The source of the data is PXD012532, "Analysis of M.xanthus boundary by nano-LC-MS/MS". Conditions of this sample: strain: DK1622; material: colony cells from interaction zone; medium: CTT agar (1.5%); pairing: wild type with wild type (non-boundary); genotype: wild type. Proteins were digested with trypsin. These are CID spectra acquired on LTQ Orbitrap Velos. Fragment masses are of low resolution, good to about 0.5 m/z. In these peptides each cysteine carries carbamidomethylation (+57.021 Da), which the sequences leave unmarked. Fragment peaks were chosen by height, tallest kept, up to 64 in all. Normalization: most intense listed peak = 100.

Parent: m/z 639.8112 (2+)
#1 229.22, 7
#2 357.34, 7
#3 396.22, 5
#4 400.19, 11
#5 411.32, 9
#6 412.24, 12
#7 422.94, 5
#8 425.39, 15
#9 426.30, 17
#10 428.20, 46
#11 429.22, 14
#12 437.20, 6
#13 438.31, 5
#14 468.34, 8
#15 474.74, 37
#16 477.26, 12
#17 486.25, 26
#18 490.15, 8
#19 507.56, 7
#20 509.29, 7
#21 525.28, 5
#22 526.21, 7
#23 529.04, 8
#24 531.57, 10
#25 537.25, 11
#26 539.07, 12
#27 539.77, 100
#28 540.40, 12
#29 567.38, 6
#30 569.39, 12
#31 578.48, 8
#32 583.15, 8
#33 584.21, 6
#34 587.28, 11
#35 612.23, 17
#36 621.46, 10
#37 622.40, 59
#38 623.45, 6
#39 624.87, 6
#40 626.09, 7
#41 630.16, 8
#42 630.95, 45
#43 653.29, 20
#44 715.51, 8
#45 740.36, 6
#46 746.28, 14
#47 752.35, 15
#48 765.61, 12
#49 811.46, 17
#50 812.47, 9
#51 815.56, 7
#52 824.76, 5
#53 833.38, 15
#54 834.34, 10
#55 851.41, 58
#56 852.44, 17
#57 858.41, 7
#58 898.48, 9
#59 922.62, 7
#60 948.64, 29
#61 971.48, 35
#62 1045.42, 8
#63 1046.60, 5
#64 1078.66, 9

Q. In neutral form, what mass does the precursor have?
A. Multiplying (m/z − 1.00728) by 2 gives a neutral mass of 1277.608 Da.

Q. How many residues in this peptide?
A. It has 12 residues.

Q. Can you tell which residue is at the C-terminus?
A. Serine, i.e. S.

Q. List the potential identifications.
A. LGWAPTNASFQS
Probability correct: 0.99

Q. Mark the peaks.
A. y8 (851.41), b4 (428.20), precursor-18^2+ (630.95), y6 (653.29), b8 (811.46), y8 isotope (852.44), y8-18 (833.38), b4 isotope (429.22), a4 (400.19), b9 (898.48), b8 isotope (812.47), y4 (468.34), b10 (1045.42), b3 (357.34), b7 (740.36), b10 isotope (1046.60), b5 (525.28)

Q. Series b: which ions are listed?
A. b3, b4, b5, b7, b8, b9 and b10.

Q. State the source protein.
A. Iron ABC transporter, periplasmic iron-binding protein (MXAN_0770, Q1DE87), residues 152 to 163.

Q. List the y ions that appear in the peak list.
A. y4, y6 and y8.

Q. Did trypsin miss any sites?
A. No missed sites.